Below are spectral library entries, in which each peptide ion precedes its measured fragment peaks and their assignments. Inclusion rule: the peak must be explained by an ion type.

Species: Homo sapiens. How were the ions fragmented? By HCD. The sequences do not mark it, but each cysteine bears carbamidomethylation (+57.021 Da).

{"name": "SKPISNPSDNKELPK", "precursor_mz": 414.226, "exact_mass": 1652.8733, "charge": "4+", "peak_list": [[129.103,1000,"y1-H2O"],[244.166,849,"y2"],[183.150,654,"PI-CO internal"],[514.275,539,"y9^2"],[226.155,321,"y2-H2O"],[211.144,287,"PI internal"],[364.719,219,"y6^2"],[147.113,200,"y1"],[216.135,198,"b2"],[357.250,184,"y3"],[930.490,161,"y8"],[300.119,148,"PSD internal"],[486.293,144,"y4"],[465.749,143,"y8^2"],[130.087,143,"y1-NH3"],[282.109,129,"PSD-H2O internal"],[280.166,119,"PIS-H2O internal"],[298.176,112,"PIS internal"],[157.098,106,"b3^2"],[343.186,104,"y9^3"],[198.124,104,"b2-H2O"],[409.247,101,"b4-NH3"],[485.271,101,"NKEL internal"],[505.270,93,"y9-H2O^2"],[843.460,87,"y7"]]}
Match confidence: 99%

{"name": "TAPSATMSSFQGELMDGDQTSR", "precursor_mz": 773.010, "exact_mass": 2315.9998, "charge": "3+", "peak_list": [[778.335,1000,"y7"],[909.375,854,"y8"],[663.308,748,"y6"],[1022.459,407,"y9"],[120.081,329,"immonium F"],[1208.522,290,"y11"],[491.259,253,"y4"],[145.098,154,"a2"],[339.167,141,"b4-H2O"],[175.120,121,"y1"],[357.178,117,"b4"],[1295.560,114,"b13"],[363.201,105,"y3"],[173.093,100,"b2"],[187.072,94,"GE internal"],[488.220,93,"PSATM internal"],[262.151,90,"y2"],[642.290,88,"b7-H2O"],[660.298,84,"b7"],[1151.502,84,"y10"],[606.285,82,"y5"],[276.135,82,"FQ internal"],[410.203,72,"b5-H2O"],[575.252,71,"PSATMS internal"],[242.151,66,"a3"],[891.368,65,"y8-H2O"]]}
Match confidence: 99%

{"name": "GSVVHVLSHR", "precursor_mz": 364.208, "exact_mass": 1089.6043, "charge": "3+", "peak_list": [[512.294,1000,"y4"],[611.363,1000,"y5"],[237.135,704,"VH internal"],[374.715,512,"y6^2"],[110.072,454,"immonium H"],[175.119,376,"y1"],[399.210,367,"y3"],[209.140,362,"VH-CO internal"],[336.203,336,"VVH internal"],[159.113,248,"SV-CO internal"],[748.421,207,"y6"],[424.248,132,"y7^2"],[117.066,122,"a2"],[145.061,92,"b2"],[312.178,81,"y2"],[225.098,81,"SH internal"],[462.246,63,"b5-H2O"],[226.119,60,"b3-H2O"],[494.283,58,"y4-H2O"],[594.340,56,"y5-NH3"],[495.269,54,"y4-NH3"],[382.183,44,"y3-NH3"],[187.108,41,"SV internal"],[158.092,39,"y1-NH3"],[593.353,37,"y5-H2O"],[295.151,36,"y2-NH3"],[473.782,35,"y8^2"],[435.272,32,"VVHV internal"],[423.235,29,"SVVH internal"]]}
Match confidence: 99%